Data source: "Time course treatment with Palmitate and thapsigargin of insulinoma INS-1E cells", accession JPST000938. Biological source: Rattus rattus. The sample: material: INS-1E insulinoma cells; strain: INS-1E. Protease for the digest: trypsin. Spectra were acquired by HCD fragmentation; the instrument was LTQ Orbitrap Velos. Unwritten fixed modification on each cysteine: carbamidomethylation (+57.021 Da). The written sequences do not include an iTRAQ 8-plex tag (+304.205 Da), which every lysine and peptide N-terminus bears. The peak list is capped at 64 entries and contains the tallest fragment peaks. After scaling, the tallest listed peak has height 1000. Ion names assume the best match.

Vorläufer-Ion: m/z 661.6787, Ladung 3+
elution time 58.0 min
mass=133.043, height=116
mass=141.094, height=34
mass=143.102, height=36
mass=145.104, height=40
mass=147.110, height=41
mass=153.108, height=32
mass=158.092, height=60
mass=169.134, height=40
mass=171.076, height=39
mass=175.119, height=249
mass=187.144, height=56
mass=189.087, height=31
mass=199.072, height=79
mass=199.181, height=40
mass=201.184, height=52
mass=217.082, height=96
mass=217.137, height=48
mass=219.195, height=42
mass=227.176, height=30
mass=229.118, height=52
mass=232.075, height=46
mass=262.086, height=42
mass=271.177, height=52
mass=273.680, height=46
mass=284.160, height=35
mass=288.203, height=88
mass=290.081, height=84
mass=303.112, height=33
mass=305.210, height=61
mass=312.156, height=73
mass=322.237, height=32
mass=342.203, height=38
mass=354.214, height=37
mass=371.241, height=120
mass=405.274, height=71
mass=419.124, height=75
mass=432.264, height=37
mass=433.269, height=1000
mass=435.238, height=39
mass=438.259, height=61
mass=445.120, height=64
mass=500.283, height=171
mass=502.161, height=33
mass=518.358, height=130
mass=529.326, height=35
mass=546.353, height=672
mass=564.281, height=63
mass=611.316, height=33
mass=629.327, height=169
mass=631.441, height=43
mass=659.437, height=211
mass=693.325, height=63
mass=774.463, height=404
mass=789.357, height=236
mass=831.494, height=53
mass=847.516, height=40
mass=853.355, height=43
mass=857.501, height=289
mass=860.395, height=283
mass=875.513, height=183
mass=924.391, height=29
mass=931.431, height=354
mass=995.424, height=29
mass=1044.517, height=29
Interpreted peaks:
433.269 b1
546.353 b2
774.463 b4
931.431 y8-CH4SO
857.501 b5-H2O
860.395 y7-CH4SO
175.119 y1
789.357 y6-CH4SO
659.437 b3
875.513 b5
500.283 y4-CH4SO
629.327 y5-CH4SO
518.358 a2
371.241 y3-CH4SO
133.043 immonium C(cam)
217.082 internal DT
288.203 y2
290.081 internal CE
199.072 internal DT-H2O
419.124 internal CEE
405.274 a1
693.325 y5
564.281 y4
305.210 cleaved tag
158.092 y1-NH3
229.118 internal LD
271.177 y2-NH3
232.075 internal AC
631.441 a3
853.355 y6
262.086 internal CE-CO
847.516 a5
199.181 internal LL-CO
435.238 y3
342.203 internal LLD
529.326 b2-NH3
303.112 internal AAC
189.087 internal DT-CO
227.176 internal LL
924.391 y7
995.424 y8
1044.517 y9-CH4SO
Peptide candidates:
#1 QLLDTIAACEEM[Oxidation]LR - 99%
Mods: oxidation on M12
Backbone bonds with an ion: 13 of 13
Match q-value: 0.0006